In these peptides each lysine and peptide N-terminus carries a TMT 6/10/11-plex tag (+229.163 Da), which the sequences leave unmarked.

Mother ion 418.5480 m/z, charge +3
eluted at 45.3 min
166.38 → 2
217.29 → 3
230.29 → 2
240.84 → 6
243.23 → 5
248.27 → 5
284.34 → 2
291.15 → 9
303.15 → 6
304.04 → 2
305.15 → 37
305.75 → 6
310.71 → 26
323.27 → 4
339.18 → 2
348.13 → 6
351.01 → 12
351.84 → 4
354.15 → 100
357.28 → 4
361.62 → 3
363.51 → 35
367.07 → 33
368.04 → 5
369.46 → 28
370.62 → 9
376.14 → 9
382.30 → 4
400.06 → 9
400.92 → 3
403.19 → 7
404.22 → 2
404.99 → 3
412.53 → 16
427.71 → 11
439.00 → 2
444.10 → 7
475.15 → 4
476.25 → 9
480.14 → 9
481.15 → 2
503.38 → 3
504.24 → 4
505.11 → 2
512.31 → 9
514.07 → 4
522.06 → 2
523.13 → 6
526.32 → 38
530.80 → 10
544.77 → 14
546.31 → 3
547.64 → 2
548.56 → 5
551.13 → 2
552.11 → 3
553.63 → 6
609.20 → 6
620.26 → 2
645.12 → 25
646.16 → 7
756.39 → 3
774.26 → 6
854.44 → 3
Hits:
#1 HLEMNPHF - high, 99%
Formula: C54[13C]4H85N14[15N]O14S; Error: -0.3 ppm; Matched intensity: 40%; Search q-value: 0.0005; Precursor neutral mass: 1252.622 Da; Termini: one end was not made by the enzyme; Order taken from the database: none
Explained peaks:
303.15 y2
305.15 b3²⁺
339.18 a1
363.51 b7³⁺
367.07 b1
368.04 b1 iso1
400.06 y3
400.92 y3 iso1
412.53 prec-H2O³⁺
427.71 b5²⁺
444.10 y7²⁺
476.25 b6²⁺
480.14 b2
481.15 b2 iso1
514.07 y4
544.77 b7²⁺
609.20 b3
645.12 y5
646.16 y5 iso1
774.26 y6
854.44 b5

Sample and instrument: The sample was taken from Homo sapiens. The sample: strain: WM3918; material: melanoma cells; genotype: CRKL overexpression; extract: anti-V5 immunoprecipitation; multiplexed groups: V5-tagged CRKL bait (6 replicates) and untagged CRKL control (5 replicates). Proteins were digested with trypsin. The mass spectrometer used was Orbitrap Fusion Lumos, with CID as the fragmentation method. Expect fragment mass errors of up to 0.5 m/z.